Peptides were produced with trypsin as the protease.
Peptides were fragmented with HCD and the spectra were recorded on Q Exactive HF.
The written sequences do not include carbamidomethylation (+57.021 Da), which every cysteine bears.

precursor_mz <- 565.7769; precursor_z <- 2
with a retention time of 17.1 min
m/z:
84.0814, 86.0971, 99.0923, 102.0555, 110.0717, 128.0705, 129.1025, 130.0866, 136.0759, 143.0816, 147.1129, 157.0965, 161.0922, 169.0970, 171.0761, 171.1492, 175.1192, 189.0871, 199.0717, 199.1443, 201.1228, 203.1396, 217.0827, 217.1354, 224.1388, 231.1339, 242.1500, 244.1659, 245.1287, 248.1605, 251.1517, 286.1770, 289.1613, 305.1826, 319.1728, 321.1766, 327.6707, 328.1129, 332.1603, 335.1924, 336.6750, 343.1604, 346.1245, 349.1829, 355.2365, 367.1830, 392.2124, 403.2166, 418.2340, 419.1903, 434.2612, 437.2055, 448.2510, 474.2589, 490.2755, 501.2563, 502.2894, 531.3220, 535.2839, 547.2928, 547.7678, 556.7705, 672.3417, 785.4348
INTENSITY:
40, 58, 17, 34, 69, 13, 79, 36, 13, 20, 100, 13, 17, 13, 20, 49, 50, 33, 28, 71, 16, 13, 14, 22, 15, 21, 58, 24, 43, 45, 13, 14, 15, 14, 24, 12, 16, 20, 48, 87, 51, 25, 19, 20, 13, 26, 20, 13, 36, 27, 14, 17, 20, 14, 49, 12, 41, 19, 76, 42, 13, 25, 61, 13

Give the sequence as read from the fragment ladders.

Precursor m/z 565.7769, charge 2+, neutral mass 1129.539 Da.

y series read C-terminus first; origin at water plus a proton (19.018):
y1 175.1192: +156.1014 = R
y3 349.1829: +174.0637 = a gap consistent with S + S
y4 448.2510: +99.0681 = V
y5 535.2839: +87.0329 = S
y6 672.3417: +137.0578 = H
y7 785.4348: +113.0931 = L/I
From the last y ion to the whole peptide (MH+): 345.11 = a gap, not read here

Reading from the N-terminal end, the b series starts at a proton (1.007):
b2 217.0827: +216.0754 = perhaps D + T, or E + S (order unknown)
b3 346.1245: +129.0418 = E

These singly charged ions give only part of the sequence: (216.0754 Da)ELHSV(174.0637 Da)R. I and L are not distinguished.

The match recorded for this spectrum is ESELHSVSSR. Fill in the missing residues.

ES weighs 216.075, for the gap of 216.0754.
SS weighs 174.064, for the gap of 174.0637.
Peptide mass: 1129.536 Da (calculated).

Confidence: firm, 99%
Fragment ions:
y5: 535.2839
immonium H: 110.0717
y6: 672.3417
immonium L/I: 86.0971
y6++: 336.6750
y1: 175.1192
y3-NH3: 332.1603
a1: 102.0555
a2: 189.0871
b2-H2O: 199.0717
precursor-H2O++: 556.7705
y3: 349.1829
y4: 448.2510
b3-H2O: 328.1129
b3: 346.1245
y6-H2O++: 327.6707
b2: 217.0827
y7: 785.4348
y9++: 501.2563